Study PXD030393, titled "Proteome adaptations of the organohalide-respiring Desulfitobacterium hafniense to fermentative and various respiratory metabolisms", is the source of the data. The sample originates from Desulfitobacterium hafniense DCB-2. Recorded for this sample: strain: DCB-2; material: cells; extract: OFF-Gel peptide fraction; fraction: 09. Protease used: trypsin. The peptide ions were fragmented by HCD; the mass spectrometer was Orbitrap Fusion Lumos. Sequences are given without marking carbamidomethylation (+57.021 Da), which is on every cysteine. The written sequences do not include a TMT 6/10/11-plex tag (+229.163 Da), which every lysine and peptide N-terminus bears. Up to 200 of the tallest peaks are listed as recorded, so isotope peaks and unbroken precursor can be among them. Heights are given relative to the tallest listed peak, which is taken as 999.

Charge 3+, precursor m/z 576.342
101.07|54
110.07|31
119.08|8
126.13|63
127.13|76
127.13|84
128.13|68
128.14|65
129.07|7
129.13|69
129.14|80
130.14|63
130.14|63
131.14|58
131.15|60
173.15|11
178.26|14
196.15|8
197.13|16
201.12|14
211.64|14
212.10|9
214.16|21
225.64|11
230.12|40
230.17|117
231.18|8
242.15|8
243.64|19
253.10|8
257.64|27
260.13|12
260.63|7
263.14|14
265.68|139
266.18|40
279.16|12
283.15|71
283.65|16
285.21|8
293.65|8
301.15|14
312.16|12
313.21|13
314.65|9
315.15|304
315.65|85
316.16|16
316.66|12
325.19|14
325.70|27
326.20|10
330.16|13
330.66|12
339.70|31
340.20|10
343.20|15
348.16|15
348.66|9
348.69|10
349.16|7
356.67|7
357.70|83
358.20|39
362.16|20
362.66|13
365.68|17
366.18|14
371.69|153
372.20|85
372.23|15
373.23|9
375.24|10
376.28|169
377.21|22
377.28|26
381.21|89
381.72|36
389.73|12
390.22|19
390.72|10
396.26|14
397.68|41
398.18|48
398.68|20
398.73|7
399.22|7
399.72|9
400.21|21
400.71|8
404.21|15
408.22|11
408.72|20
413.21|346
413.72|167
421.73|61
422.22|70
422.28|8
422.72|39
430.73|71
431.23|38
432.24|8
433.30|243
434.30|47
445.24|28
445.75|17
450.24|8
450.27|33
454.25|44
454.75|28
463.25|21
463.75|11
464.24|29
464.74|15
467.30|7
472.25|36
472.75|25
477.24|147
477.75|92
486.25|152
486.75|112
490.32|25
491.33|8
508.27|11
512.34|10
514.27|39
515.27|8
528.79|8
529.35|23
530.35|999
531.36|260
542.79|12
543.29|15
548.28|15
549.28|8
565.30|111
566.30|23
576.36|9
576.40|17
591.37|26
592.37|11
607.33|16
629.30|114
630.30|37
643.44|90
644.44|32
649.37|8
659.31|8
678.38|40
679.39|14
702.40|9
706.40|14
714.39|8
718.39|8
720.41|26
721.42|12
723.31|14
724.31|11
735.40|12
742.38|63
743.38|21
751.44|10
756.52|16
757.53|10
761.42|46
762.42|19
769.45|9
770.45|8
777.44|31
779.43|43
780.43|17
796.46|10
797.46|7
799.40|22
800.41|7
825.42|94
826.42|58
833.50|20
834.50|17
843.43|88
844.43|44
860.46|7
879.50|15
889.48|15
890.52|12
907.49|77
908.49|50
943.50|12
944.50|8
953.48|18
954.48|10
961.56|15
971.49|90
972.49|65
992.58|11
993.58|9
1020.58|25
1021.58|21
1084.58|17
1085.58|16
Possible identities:
1) M(ox)HDLTQIIPGK (very high, 98%)
Calculated monoisotopic mass: 1725.9853 Da; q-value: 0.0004; Protein match: Molybdopterin molybdenumtransferase (Dhaf_2761, B8FWH4); Protein positions: 15-25; Measured neutral mass: 1726.004 Da; Order not fixed by the main ion series: none
Annotation: 376.28 (y1) | 433.30 (y2) | 530.35 (y3) | 265.68 (y3 2+) | 643.44 (y4) | 756.52 (y5) | 377.21 (b1) | 514.27 (b2) | 257.64 (b2 2+) | 629.30 (b3) | 315.15 (b3 2+) | 742.38 (b4) | 371.69 (b4 2+) | 843.43 (b5) | 422.22 (b5 2+) | 971.49 (b6) | 486.25 (b6 2+) | 1084.58 (b7) | 542.79 (b7 2+) | 512.34 (y3-H2O) | 450.27 (b2-CH4SO) | 565.30 (b3-CH4SO) | 678.38 (b4-CH4SO) | 779.43 (b5-CH4SO) | 825.42 (b5-H2O) | 413.21 (b5-H2O 2+) | 907.49 (b6-CH4SO) | 953.48 (b6-H2O) | 477.24 (b6-H2O 2+) | 1020.58 (b7-CH4SO) | 714.39 (a4) | 943.50 (a6) | 212.10 (TQ-H2O internal) | 214.16 (QI-CO internal) | 230.12 (TQ internal) | 242.15 (QI internal) | 253.10 (HD internal) | 325.19 (LTQ-H2O internal) | 343.20 (LTQ internal) | 366.18 (HDL internal) | 101.07 (immonium Q) | 110.07 (immonium H) | 230.17 (cleaved tag) | 126.13 (tag reporter) | 127.13 (tag reporter) | 127.13 (tag reporter) | 128.13 (tag reporter) | 128.14 (tag reporter) | 129.13 (tag reporter) | 129.14 (tag reporter) | 130.14 (tag reporter) | 130.14 (tag reporter) | 131.14 (tag reporter) | 131.15 (tag reporter) | 231.18 (cleaved tag isotope) | 266.18 (y3 2+ isotope) | 315.65 (b3 2+ isotope) | 372.20 (b4 2+ isotope) | 377.28 (y1 isotope) | 413.72 (b5-H2O 2+ isotope) | 422.72 (b5 2+ isotope) | 434.30 (y2 isotope) | 477.75 (b6-H2O 2+ isotope) | 486.75 (b6 2+ isotope) | 515.27 (b2 isotope) | 531.36 (y3 isotope) | 543.29 (b7 2+ isotope) | 566.30 (b3-CH4SO isotope) | 630.30 (b3 isotope) | 644.44 (y4 isotope) | 679.39 (b4-CH4SO isotope) | 743.38 (b4 isotope) | 757.53 (y5 isotope) | 780.43 (b5-CH4SO isotope) | 826.42 (b5-H2O isotope) | 844.43 (b5 isotope) | 908.49 (b6-CH4SO isotope) | 944.50 (a6 isotope) | 954.48 (b6-H2O isotope) | 972.49 (b6 isotope) | 1021.58 (b7-CH4SO isotope) | 1085.58 (b7 isotope)